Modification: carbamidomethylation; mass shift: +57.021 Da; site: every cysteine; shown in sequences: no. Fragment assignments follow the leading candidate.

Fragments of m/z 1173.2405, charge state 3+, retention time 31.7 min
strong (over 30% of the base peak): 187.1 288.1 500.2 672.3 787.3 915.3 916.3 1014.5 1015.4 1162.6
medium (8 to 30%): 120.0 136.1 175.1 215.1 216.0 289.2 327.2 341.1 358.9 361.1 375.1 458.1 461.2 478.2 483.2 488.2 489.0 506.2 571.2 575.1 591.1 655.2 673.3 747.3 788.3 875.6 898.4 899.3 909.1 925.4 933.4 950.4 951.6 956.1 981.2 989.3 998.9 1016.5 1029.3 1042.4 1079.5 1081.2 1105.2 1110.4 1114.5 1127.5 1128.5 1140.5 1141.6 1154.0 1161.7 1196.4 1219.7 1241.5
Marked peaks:
120.0 → imm. F
136.1 → imm. Y
175.1 → y(1)
187.1 → a(2)
215.1 → b(2)
288.1 → y(2)
341.1 → b(4)-H2O
483.2 → y(4)-NH3
488.2 → b(5)-H2O
500.2 → y(4)
506.2 → b(5)
571.2 → y(5)
575.1 → b(6)-H2O
655.2 → y(6)-NH3
672.3 → y(6)
787.3 → y(7)
788.3 → y(7) iso1
875.6 → b(16) 2+ or y(15)-H2O 2+
898.4 → y(8)-NH3
899.3 → y(23) 3+
915.3 → y(8)
916.3 → y(8) iso1
933.4 → b(9)-NH3
950.4 → b(9)
1014.5 → y(9)
1015.4 → y(9) iso1
1127.5 → y(10)
1128.5 → y(10) iso1
1162.6 → y(20) 2+
Assignment: TLSGFSQTQMLPHTGYVYYSQIVQDTAPDLR at M+1 (50%); alternatively TLSGFSQTQMLPHTGYVYYSQIVQ(deam)DTAPDLR (20%); alternatively TLSGFSQTQMLPHTGYVYYSQ(deam)IVQDTAPDLR (15%)
Precursor neutral mass: 3516.700 Da (M+1 peak)

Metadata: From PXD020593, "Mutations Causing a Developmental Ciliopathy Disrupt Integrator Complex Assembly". Species listed for the study: Drosophila melanogaster and Homo sapiens. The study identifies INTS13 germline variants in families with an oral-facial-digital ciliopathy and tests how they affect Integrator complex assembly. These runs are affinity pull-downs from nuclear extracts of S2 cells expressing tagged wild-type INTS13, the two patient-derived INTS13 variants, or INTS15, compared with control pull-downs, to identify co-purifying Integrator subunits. The sample: strain: S2. The protease used was trypsin. The instrument was Orbitrap Fusion. The fragment scans are low resolution (about ±0.5 m/z).